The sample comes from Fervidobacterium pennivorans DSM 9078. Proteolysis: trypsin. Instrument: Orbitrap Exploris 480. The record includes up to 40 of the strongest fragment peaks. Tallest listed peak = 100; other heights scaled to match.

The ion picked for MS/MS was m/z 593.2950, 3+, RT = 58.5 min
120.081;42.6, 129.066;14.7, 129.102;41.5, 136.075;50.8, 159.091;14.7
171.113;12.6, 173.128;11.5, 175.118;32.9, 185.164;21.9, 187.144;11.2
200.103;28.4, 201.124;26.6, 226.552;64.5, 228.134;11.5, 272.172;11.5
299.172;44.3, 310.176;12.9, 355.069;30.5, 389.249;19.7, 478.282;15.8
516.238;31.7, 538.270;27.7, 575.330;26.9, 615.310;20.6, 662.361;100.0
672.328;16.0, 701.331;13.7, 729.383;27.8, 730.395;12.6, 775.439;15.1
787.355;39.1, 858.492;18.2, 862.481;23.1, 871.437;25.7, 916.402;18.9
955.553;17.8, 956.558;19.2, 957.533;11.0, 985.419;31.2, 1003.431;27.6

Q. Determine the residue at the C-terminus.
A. Arginine, R.

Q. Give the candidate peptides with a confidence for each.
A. RETEVGDESISWTIR [very high, 99%]

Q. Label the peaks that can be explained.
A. 159.091 [immonium W] | 175.118 [y1] | 389.249 [y3] | 516.238 [b4] | 575.330 [y4] | 615.310 [b5] | 662.361 [y5] | 672.328 [b6] | 775.439 [y6] | 787.355 [b7] | 862.481 [y7] | 916.402 [b8] | 985.419 [b9-H2O] | 1003.431 [b9]